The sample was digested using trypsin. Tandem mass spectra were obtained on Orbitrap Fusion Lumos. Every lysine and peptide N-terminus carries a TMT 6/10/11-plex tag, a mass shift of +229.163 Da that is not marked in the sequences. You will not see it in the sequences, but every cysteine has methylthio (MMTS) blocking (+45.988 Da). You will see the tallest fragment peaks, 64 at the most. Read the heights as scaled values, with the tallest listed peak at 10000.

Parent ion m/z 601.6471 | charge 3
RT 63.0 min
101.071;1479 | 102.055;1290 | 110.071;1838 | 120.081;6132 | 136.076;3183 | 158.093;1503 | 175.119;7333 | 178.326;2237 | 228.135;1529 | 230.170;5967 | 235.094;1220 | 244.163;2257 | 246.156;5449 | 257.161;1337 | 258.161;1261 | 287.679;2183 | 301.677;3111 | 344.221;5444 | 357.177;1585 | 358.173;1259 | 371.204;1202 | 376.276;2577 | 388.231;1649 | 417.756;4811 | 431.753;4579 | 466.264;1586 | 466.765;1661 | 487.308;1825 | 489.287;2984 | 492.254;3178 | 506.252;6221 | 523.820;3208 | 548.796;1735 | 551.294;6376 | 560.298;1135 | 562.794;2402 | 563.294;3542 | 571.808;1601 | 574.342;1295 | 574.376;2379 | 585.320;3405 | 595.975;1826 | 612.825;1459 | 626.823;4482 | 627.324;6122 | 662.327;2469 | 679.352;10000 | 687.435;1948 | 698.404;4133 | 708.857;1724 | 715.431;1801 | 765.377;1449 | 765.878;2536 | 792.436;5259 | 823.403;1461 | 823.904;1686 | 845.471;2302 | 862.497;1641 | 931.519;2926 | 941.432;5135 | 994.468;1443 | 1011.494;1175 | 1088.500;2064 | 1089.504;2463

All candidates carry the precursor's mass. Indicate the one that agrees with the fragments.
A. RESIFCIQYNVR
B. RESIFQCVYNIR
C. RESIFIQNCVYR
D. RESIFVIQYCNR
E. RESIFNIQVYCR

RESIFCIQYNVR (A). Matches among the b and y ions: 17 for A, 8 for B, 8 for C, 8 for D and 8 for E.

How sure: 99%
Fragment assignments:
imm(Q) 101.071
imm(E) 102.055
imm(F) 120.081
imm(Y) 136.076
y1-17 158.093
y1 175.119
tag ion 230.170
y2-17 257.161
b2(2+) 258.161
b3(2+) 301.677
y3-17 371.204
y3 388.231
b5(2+) 431.753
b6(2+) 506.252
y4 551.294
b7(2+) 562.794
b3-17 585.320
precursor-17(3+) 595.975
b8(2+) 626.823
b8(2+)+i 627.324
y5-17 662.327
y5 679.352
a4 687.435
b4-17 698.404
b4 715.431
b10(2+) 765.377
b10(2+)+i 765.878
y6 792.436
b5-17 845.471
b5 862.497
y7 941.432
b6-17 994.468
b6 1011.494
y8 1088.500
y8+i 1089.504